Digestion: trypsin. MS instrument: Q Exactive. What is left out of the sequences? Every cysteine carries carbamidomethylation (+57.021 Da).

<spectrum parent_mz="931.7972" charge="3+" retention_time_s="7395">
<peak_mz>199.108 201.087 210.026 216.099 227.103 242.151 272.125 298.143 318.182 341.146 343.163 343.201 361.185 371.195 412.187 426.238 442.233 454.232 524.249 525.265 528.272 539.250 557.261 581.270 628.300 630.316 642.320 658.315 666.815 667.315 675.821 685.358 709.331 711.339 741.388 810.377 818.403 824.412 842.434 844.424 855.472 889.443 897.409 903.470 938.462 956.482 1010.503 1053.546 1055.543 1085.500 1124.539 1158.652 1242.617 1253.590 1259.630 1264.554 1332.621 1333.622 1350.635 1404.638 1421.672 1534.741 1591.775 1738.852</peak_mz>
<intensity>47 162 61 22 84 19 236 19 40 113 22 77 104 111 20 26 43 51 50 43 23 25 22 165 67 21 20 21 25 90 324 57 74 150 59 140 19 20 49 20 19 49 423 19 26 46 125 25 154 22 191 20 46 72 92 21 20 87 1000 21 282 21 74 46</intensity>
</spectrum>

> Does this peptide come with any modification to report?
None to report.

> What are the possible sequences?
1. AEAVADALTNVFGIAPENLSTQGYGER: 99%

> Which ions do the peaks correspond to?
361.19 is y_3, 524.25 is y_4, 581.27 is y_5, 709.33 is y_6, 810.38 is y_7, 897.41 is y_8, 1010.50 is y_9, 1124.54 is y_10, 1253.59 is y_11, 1350.64 is y_12, 675.82 is y_12++, 1421.67 is y_13, 711.34 is y_13++, 1534.74 is y_14, 1591.78 is y_15, 1738.85 is y_16, 201.09 is b_2, 272.13 is b_3, 371.20 is b_4, 442.23 is b_5, 557.26 is b_6, 628.30 is b_7, 741.39 is b_8, 842.43 is b_9, 956.48 is b_10, 1055.54 is b_11, 1259.63 is b_13, 1332.62 is y_12-H2O, 1333.62 is y_12-NH3, 666.82 is y_12-H2O++, 667.32 is y_12-NH3++, 1404.64 is y_13-NH3, 539.25 is b_6-H2O, 824.41 is b_9-H2O, 938.46 is b_10-H2O, 1242.62 is b_13-NH3, 343.20 is a_4, 199.11 is internal PE-CO, 216.10 is internal TN, 227.10 is internal PE, 242.15 is internal AVA, 298.14 is internal APE, 318.18 is internal FGI, 341.15 is internal PEN, 412.19 is internal APEN, 454.23 is internal PENL

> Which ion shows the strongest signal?
The peak at m/z 1350.635 comes from y_12, that is, the last 12 residues (PENLSTQGYGER), charge 1+.